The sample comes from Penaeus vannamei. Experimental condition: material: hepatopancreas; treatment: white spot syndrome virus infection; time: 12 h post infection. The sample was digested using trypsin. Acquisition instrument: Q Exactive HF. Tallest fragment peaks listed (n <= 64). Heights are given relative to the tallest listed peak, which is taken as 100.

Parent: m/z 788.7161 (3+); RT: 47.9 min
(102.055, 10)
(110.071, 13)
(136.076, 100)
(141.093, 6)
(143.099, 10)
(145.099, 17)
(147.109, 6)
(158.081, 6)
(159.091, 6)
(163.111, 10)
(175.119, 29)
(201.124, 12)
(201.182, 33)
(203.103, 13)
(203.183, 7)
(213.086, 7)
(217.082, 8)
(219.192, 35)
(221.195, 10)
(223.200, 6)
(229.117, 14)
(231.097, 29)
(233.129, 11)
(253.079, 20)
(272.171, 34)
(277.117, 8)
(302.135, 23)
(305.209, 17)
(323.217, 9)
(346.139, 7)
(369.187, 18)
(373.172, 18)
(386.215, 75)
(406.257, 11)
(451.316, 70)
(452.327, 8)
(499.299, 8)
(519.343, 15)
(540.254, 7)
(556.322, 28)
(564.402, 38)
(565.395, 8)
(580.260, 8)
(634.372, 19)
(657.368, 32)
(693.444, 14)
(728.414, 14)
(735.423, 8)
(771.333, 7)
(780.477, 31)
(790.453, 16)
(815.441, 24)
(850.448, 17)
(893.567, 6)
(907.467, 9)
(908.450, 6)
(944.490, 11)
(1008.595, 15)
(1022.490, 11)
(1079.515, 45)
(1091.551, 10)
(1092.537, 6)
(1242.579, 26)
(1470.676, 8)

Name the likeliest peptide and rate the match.
TEAALGGADSGLTEFESATGIPNR
Estimated confidence: firm, 99%

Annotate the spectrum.
immonium E 102.06, y1 175.12, a2 203.10, b2-18 213.09, b2 231.10, b3 302.14, y3-17 369.19, b4 373.17, y3 386.22, y4 499.30, y5 556.32, y6 657.37, y7 728.41, y8 815.44, y9 944.49, y10 1091.55